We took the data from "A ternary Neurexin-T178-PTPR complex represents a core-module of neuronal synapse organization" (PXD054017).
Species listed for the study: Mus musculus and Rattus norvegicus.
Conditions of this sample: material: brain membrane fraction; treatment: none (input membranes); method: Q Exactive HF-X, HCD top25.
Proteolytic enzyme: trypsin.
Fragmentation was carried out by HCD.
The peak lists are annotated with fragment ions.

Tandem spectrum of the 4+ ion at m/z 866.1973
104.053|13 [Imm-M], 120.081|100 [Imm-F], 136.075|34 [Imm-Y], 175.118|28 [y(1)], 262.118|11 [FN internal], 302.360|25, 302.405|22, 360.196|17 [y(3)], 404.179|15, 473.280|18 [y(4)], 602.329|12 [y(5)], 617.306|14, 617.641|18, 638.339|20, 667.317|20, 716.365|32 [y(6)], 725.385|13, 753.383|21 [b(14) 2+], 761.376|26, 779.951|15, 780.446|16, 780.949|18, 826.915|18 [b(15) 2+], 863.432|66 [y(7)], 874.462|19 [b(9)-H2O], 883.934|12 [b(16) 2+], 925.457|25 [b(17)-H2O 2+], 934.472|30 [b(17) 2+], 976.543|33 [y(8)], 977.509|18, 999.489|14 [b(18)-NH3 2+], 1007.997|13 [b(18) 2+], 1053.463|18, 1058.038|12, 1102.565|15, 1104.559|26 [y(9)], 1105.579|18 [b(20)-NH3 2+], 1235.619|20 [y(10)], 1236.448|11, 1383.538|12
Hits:
#1 APLNSPPSQHYTIVFNTFVLMQLFNEINAR: 90%
Formula: C159H241N41O44S; Backbone bonds with an ion: 14 of 29; Source protein: Plasma membrane calcium-transporting ATPase 4 (Atp2b4, Q6Q477); Organism: Mus musculus; Neutral mass: 3460.760 Da